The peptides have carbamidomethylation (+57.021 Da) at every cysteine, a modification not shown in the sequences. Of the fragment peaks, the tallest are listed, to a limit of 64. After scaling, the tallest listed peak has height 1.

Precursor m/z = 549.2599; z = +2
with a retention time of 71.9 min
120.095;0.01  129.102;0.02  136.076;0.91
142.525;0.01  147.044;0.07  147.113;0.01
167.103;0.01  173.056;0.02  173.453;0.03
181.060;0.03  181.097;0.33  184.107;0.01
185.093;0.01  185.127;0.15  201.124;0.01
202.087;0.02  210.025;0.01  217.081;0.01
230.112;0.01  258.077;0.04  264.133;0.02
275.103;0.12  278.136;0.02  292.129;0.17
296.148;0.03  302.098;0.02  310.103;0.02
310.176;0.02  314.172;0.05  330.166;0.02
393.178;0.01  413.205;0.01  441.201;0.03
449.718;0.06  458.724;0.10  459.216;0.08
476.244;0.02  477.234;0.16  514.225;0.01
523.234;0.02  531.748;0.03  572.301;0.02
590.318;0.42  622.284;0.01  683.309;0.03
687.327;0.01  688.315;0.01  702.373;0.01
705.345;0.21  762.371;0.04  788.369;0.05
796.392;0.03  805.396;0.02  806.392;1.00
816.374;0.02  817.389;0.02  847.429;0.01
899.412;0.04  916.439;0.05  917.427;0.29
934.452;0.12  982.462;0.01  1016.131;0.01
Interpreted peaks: y1 185.127, y2 314.172, y3 477.234, y4 590.318, y5 705.345, y6 806.392, y7 934.452, b2 292.129, b3 393.178, y5-NH3 688.315, y7-H2O 916.439, y7-NH3 917.427, y7-H2O(2+) 458.724, b2-NH3 275.103, a2 264.133, internal-TD 217.081, internal-QT 230.112, internal-TDL 330.166, Imm-Y 136.076
Proposed peptide: YQTDLYER(+10) (0.99)
Modified residues: a heavy SILAC label on R8
Formula: C42[13C]6H70N8[15N]4O17
Monoisotopic mass: 1096.5065 Da
Precursor error: -1.1 ppm
Intensity explained: 74%
Bonds covered: 7 of 7
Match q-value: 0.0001
Protein: Peptidyl-prolyl cis-trans isomerase-like 4 (PPIL4, Q8WUA2)
Protein positions: 461-468
Precursor neutral mass: 1096.505 Da

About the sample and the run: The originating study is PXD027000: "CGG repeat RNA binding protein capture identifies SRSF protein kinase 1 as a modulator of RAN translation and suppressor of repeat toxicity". Origin (species): Homo sapiens. Conditions of this sample: strain: HEK293T; material: cells; extract: FLAG pull-down of PP7-tagged RNA. Proteins were proteolysed with trypsin. Acquisition details: instrument Orbitrap Fusion, fragmentation HCD.